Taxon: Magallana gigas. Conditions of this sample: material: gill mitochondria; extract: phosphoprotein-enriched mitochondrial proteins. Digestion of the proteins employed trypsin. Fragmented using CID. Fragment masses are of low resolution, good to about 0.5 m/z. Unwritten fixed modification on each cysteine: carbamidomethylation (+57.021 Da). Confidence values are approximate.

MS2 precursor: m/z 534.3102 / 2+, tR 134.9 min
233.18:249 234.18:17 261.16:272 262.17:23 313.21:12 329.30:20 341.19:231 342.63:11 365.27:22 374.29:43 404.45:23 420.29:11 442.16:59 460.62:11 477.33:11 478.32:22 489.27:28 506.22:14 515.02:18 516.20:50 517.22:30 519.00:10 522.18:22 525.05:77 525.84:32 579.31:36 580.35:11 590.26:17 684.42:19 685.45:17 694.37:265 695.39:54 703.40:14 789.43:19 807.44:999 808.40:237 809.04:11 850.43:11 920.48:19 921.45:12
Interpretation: FLIDTIFAK
Posterior probability: 99%
Mods: none; Calculated monoisotopic mass: 1066.6063 Da; Share of listed intensity explained: 75%; Cleavages seen: 6 of 8; Source protein: Ubiquitin carboxyl-terminal hydrolase 47 (CGI_10004725, K1PB73); Protein positions: 1164-1172; Species: Magallana gigas; Stretches of unproven order: F1-L2, A8-K9
Fragment assignments:
mz,ion
233.18,a2
261.16,b2
365.27,y3
374.29,b3
404.45,y7(2+)
478.32,y4
489.27,b4
579.31,y5
580.35,y5+i
694.37,y6
695.39,y6+i
703.40,b6
807.44,y7
808.40,y7+i
850.43,b7